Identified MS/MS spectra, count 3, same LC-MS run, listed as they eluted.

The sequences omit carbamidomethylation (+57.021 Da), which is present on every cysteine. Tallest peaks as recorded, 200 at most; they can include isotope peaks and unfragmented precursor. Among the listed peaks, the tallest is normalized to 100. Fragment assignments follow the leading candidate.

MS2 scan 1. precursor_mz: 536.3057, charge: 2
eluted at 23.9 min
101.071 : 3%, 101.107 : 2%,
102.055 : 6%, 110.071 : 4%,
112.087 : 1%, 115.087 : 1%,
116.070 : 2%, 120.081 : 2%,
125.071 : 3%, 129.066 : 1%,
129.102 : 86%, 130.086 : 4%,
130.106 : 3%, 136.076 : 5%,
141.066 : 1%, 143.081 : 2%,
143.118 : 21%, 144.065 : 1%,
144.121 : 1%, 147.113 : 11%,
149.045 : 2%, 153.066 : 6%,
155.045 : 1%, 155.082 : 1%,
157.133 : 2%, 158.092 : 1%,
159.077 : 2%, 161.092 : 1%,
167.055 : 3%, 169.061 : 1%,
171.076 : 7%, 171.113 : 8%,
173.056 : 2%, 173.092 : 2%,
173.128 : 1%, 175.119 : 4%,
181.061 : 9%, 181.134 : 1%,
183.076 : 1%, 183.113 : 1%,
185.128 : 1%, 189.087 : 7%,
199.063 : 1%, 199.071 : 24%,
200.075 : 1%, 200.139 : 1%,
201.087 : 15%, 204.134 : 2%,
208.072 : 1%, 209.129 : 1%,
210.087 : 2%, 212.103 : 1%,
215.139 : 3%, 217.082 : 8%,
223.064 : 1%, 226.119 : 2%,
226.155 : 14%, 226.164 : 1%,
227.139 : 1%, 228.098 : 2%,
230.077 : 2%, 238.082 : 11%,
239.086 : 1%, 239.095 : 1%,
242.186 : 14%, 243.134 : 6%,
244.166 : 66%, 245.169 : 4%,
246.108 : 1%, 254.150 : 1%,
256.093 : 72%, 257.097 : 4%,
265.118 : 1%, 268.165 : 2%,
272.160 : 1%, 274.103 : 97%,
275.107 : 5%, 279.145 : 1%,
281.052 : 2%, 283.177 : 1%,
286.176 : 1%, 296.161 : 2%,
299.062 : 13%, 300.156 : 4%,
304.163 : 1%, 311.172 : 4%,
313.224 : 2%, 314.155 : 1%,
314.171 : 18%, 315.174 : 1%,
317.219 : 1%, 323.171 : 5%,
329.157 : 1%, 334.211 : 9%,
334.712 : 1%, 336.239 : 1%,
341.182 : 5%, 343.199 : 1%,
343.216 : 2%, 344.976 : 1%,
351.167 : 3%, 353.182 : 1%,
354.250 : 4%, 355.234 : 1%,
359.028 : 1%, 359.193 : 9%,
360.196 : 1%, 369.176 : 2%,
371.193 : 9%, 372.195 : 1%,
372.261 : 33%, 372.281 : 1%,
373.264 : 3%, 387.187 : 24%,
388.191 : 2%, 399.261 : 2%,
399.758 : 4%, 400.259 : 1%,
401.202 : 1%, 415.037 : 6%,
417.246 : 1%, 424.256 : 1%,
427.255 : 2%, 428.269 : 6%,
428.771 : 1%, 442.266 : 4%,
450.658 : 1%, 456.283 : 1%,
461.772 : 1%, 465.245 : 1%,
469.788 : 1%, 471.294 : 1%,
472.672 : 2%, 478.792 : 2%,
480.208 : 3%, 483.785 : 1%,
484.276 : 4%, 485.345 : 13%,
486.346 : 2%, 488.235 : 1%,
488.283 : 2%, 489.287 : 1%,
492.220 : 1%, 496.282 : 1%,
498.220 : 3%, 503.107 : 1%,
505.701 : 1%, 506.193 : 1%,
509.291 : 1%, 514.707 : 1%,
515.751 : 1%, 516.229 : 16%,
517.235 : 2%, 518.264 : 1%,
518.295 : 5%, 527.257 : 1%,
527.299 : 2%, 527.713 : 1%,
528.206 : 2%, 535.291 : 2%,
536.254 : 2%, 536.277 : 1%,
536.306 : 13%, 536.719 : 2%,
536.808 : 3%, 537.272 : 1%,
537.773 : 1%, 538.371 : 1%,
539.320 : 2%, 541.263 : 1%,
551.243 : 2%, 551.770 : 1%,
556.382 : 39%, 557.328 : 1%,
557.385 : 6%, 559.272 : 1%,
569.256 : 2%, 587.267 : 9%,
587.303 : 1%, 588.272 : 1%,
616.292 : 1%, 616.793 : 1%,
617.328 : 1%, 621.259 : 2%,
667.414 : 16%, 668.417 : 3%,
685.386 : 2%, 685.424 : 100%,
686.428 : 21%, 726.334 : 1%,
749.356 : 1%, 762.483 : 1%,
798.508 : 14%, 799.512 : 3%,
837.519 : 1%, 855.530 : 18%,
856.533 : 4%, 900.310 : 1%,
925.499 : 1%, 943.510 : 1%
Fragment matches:
- 147.113: y1
- 244.166: y2
- 372.261: y3
- 485.345: y4
- 556.382: y5
- 685.424: y6
- 343.216: y6++
- 798.508: y7
- 399.758: y7++
- 855.530: y8
- 428.269: y8++
- 478.792: y9++
- 217.082: b2
- 274.103: b3
- 387.187: b4
- 516.229: b5
- 587.267: b6
- 925.499: b9
- 129.102: y1-H2O
- 130.086: y1-NH3
- 226.155: y2-H2O
- 227.139: y2-NH3
- 354.250: y3-H2O
- 355.234: y3-NH3
- 667.414: y6-H2O
- 334.211: y6-H2O++
- 837.519: y8-H2O
- 469.788: y9-H2O++
- 199.071: b2-H2O
- 256.093: b3-H2O
- 369.176: b4-H2O
- 498.220: b5-H2O
- 569.256: b6-H2O
- 189.087: a2
- 246.108: a3
- 359.193: a4
- 488.235: a5
- 559.272: a6
- 527.299: prec-H2O++
- 536.306: prec++
- 141.066: int. TG-H2O
- 143.118: int. GI-CO
- 157.133: int. AI-CO
- 159.077: int. TG
- 171.113: int. GI
- 173.092: int. EA-CO
- 183.076: int. EA-H2O
- 185.128: int. AI
- 201.087: int. EA
- 215.139: int. IE-CO
- 242.186: int. IK
- 243.134: int. IE
- 254.150: int. TGI-H2O
- 272.160: int. TGI
- 296.161: int. IEA-H2O
- 300.156: int. GIE
- 313.224: int. AIK
- 314.171: int. IEA
- 371.193: int. GIEA
- 401.202: int. TGIE
- 427.255: int. IEAI
- 442.266: int. EAIK
- 101.107: imm. K
- 102.055: imm. E
- 130.106: y1-H2O 13C
- 144.121: int. GI-CO 13C
- 200.075: b2-H2O 13C
- 245.169: y2 13C
- 257.097: b3-H2O 13C
- 275.107: b3 13C
- 315.174: int. IEA 13C
- 334.712: y6-H2O++ 13C
- 360.196: a4 13C
- 372.195: int. GIEA 13C
- 373.264: y3 13C
- 388.191: b4 13C
- 400.259: y7++ 13C
- 428.771: y8++ 13C
- 486.346: y4 13C
- 517.235: b5 13C
- 536.808: prec++ 13C
- 557.385: y5 13C
- 588.272: b6 13C
- 668.417: y6-H2O 13C
- 686.428: y6 13C
- 799.512: y7 13C
- 856.533: y8 13C
Leading candidate: (+27.99)-STGIEAIKPK (prob. 85%)
Elemental formula: C47H82N12O16
From protein: Complement factor H (Cfh, P06909)
Location: 757-766

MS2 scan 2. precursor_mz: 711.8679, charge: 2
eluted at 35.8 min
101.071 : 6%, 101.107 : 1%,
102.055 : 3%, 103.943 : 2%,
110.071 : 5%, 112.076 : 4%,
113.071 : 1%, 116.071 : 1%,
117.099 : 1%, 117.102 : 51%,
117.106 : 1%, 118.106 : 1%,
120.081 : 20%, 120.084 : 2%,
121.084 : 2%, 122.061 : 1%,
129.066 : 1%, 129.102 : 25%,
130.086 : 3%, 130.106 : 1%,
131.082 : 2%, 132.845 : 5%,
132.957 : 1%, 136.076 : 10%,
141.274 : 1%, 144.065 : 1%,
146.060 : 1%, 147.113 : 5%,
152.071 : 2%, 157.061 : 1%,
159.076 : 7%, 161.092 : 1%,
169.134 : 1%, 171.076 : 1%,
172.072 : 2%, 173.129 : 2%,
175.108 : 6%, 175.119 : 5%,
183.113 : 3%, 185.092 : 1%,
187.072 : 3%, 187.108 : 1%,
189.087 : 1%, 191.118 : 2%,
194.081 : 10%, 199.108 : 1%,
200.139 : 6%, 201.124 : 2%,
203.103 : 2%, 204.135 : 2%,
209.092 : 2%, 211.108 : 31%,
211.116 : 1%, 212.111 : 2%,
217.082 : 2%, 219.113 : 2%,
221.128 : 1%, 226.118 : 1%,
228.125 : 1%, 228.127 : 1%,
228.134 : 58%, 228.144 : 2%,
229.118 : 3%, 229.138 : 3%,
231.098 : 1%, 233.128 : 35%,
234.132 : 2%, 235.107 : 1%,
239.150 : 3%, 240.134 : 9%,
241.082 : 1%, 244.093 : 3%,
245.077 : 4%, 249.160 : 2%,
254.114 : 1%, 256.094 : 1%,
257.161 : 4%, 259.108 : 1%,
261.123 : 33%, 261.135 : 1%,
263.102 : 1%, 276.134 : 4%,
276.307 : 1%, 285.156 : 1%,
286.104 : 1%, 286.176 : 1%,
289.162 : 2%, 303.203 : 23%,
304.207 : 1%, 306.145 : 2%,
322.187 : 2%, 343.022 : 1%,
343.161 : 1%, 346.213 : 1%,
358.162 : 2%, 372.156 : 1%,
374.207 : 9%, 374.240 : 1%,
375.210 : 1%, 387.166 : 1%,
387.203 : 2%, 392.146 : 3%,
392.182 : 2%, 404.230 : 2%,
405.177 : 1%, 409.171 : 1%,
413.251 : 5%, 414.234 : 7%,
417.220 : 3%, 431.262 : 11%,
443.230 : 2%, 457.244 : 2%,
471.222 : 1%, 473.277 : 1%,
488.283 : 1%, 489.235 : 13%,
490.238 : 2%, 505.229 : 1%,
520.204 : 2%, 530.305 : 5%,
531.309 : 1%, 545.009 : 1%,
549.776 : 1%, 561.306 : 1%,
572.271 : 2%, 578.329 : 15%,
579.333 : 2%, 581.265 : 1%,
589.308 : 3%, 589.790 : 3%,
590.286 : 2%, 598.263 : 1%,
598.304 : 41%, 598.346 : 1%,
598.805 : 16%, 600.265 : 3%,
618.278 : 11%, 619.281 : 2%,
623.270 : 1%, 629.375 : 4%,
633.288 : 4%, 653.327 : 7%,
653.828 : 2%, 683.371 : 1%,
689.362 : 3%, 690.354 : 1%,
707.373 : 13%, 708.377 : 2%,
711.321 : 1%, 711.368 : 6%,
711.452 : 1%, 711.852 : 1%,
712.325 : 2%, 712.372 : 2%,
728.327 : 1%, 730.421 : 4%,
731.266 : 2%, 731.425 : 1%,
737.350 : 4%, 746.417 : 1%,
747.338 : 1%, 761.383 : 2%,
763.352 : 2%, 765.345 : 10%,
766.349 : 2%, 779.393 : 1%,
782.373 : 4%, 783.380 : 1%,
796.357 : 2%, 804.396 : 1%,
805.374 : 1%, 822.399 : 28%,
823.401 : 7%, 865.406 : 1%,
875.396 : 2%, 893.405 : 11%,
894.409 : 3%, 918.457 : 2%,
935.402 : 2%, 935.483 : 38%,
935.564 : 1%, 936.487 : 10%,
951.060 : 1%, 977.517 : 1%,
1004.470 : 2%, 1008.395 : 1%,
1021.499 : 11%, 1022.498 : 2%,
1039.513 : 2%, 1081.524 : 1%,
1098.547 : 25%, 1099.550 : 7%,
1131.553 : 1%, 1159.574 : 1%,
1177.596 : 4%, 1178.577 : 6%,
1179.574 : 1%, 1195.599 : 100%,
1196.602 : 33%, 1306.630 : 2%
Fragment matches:
- 147.113: y1
- 303.203: y2
- 431.262: y3
- 578.329: y4
- 707.373: y5
- 822.399: y6
- 935.483: y7
- 1098.547: y8
- 549.776: y8++
- 1195.599: y9
- 598.304: y9++
- 228.134: b2
- 129.102: y1-H2O
- 130.086: y1-NH3
- 286.176: y2-NH3
- 413.251: y3-H2O
- 414.234: y3-NH3
- 561.306: y4-NH3
- 689.362: y5-H2O
- 804.396: y6-H2O
- 805.374: y6-NH3
- 918.457: y7-NH3
- 1081.524: y8-NH3
- 1177.596: y9-H2O
- 1178.577: y9-NH3
- 589.790: y9-NH3++
- 1306.630: y10-NH3
- 653.327: y10-H2O++
- 211.108: b2-NH3
- 471.222: b4-NH3
- 200.139: a2
- 201.124: int. LD-CO
- 217.082: int. DE-CO
- 226.118: int. QP
- 229.118: int. LD
- 233.128: int. PY-CO
- 245.077: int. DE
- 257.161: int. QK(+27.99)-CO
- 261.123: int. PY
- 276.134: int. FQ
- 285.156: int. QK(+27.99)
- 358.162: int. LDE
- 374.207: int. PYL
- 387.166: int. EFQ-H2O
- 392.146: int. DEF
- 392.182: int. YLD
- 405.177: int. EFQ
- 489.235: int. PYLD
- 505.229: int. LDEF
- 520.204: int. DEFQ
- 618.278: int. PYLDE
- 765.345: int. PYLDEF
- 101.071: imm. Q
- 101.107: imm. K
- 102.055: imm. E
- 120.081: imm. F
- 136.076: imm. Y
- 121.084: imm. F 13C
- 130.106: y1-H2O 13C
- 212.111: b2-NH3 13C
- 229.138: b2 13C
- 234.132: int. PY-CO 13C
- 304.207: y2 13C
- 375.210: int. PYL 13C
- 490.238: int. PYLD 13C
- 579.333: y4 13C
- 598.805: y9++ 13C
- 619.281: int. PYLDE 13C
- 653.828: y10-H2O++ 13C
- 708.377: y5 13C
- 766.349: int. PYLDEF 13C
- 823.401: y6 13C
- 936.487: y7 13C
- 1099.550: y8 13C
- 1179.574: y9-NH3 13C
- 1196.602: y9 13C
Leading candidate: VQPYLDEFQK(+27.99)K (prob. 90%)
Elemental formula: C66H99N15O20

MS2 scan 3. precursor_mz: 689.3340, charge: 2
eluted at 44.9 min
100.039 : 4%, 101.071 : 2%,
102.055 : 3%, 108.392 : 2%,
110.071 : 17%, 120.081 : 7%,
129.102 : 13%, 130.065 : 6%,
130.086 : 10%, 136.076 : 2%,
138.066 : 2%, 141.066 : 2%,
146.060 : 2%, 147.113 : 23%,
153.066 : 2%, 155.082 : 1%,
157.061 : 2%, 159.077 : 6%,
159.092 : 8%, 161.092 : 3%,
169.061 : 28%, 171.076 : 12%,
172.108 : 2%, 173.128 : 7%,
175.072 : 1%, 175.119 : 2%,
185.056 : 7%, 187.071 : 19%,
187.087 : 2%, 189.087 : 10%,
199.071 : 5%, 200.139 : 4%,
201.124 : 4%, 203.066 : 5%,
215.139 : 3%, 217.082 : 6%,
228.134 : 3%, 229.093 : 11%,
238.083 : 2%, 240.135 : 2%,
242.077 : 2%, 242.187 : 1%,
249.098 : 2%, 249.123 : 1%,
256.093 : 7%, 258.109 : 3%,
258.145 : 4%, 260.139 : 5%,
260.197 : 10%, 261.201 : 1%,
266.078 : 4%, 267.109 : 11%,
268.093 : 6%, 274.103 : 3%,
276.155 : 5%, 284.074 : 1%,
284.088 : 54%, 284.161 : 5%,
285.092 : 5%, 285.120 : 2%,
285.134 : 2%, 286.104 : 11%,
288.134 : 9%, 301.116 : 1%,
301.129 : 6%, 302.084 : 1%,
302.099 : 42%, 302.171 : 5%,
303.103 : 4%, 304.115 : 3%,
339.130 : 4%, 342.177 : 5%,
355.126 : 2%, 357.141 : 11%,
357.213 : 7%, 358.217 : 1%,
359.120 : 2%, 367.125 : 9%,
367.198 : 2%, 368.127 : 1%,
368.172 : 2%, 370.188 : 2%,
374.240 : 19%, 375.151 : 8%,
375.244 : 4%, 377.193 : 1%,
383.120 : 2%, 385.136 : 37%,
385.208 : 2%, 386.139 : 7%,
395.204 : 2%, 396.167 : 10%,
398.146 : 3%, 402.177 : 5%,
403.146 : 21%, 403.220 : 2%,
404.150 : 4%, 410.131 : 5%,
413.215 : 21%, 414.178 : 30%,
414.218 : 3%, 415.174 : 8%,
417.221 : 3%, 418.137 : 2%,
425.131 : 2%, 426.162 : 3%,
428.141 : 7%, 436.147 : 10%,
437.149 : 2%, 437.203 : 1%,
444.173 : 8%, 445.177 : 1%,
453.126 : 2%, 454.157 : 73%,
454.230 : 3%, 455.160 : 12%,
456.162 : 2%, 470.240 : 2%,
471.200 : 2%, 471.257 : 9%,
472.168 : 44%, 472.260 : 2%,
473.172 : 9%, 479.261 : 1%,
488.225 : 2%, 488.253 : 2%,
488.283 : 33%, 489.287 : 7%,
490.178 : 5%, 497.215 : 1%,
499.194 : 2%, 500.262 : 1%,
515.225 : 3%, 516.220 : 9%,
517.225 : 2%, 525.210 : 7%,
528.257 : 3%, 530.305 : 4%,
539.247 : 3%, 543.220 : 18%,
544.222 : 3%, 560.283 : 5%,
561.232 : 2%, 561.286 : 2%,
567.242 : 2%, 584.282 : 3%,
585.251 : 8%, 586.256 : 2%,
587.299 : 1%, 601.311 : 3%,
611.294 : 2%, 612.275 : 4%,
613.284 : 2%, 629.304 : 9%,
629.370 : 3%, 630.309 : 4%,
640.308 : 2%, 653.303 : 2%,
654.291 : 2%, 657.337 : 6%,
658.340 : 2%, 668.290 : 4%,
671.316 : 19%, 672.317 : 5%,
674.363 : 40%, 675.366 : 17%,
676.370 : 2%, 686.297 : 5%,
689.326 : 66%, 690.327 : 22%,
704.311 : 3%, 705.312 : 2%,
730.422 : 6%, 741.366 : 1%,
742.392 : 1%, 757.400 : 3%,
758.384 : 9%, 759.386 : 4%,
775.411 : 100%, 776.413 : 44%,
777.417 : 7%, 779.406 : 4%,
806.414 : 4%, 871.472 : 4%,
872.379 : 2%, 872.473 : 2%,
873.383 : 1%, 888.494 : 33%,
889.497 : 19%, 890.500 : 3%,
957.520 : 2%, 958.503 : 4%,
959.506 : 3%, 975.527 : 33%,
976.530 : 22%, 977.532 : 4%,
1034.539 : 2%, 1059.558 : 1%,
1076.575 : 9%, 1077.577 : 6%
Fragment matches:
- 147.113: y1
- 260.197: y2
- 374.240: y3
- 488.283: y4
- 674.363: y5
- 775.411: y6
- 888.494: y7
- 975.527: y8
- 1076.575: y9
- 100.039: b1
- 187.071: b2
- 302.099: b3
- 403.146: b4
- 490.178: b5
- 704.311: b7
- 129.102: y1-H2O
- 130.086: y1-NH3
- 242.187: y2-H2O
- 357.213: y3-NH3
- 471.257: y4-NH3
- 657.337: y5-NH3
- 757.400: y6-H2O
- 758.384: y6-NH3
- 871.472: y7-NH3
- 957.520: y8-H2O
- 958.503: y8-NH3
- 479.261: y8-H2O++
- 587.299: y10-H2O++
- 169.061: b2-H2O
- 284.088: b3-H2O
- 385.136: b4-H2O
- 472.168: b5-H2O
- 585.251: b6-H2O
- 686.297: b7-H2O
- 872.379: b8-H2O
- 159.077: a2
- 274.103: a3
- 375.151: a4
- 161.092: int. TS-CO
- 171.076: int. TS-H2O
- 173.128: int. SI-CO
- 175.072: int. SD-CO
- 185.056: int. SD-H2O
- 189.087: int. TS
- 199.071: int. DT-H2O
- 200.139: int. NL-CO
- 201.124: int. SI
- 203.066: int. SD
- 215.139: int. IT
- 217.082: int. DT
- 228.134: int. NL
- 229.093: int. NN
- 260.139: int. TW-CO
- 284.161: int. TSI-H2O
- 286.104: int. SDT-H2O
- 288.134: int. TW
- 301.129: int. WN
- 302.171: int. TSI
- 304.115: int. SDT
- 342.177: int. NNL
- 402.177: int. TWN
- 403.220: int. TSIT
- 415.174: int. WNN
- 488.253: int. SITW
- 516.220: int. TWNN
- 528.257: int. WNNL
- 159.092: imm. W
- 261.201: y2 13C
- 285.092: b3-H2O 13C
- 303.103: b3 13C
- 358.217: y3-NH3 13C
- 375.244: y3 13C
- 386.139: b4-H2O 13C
- 404.150: b4 13C
- 472.260: y4-NH3 13C
- 473.172: b5-H2O 13C
- 489.287: y4 13C
- 517.225: int. TWNN 13C
- 586.256: b6-H2O 13C
- 658.340: y5-NH3 13C
- 675.366: y5 13C
- 676.370: y5 13C2
- 705.312: b7 13C
- 759.386: y6-NH3 13C
- 776.413: y6 13C
- 777.417: y6 13C2
- 872.473: y7-NH3 13C
- 873.383: b8-H2O 13C
- 889.497: y7 13C
- 890.500: y7 13C2
- 959.506: y8-NH3 13C
- 976.530: y8 13C
- 977.532: y8 13C2
- 1077.577: y9 13C
Leading candidate: (+27.99)-ASDTSITWNNLK (prob. 90%)
Elemental formula: C59H92N16O22

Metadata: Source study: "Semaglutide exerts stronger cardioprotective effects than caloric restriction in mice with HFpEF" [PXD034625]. Taxonomy: Mus musculus. Conditions of this sample: material: blood plasma. Protein digestion was performed with trypsin. Fragmentation by HCD.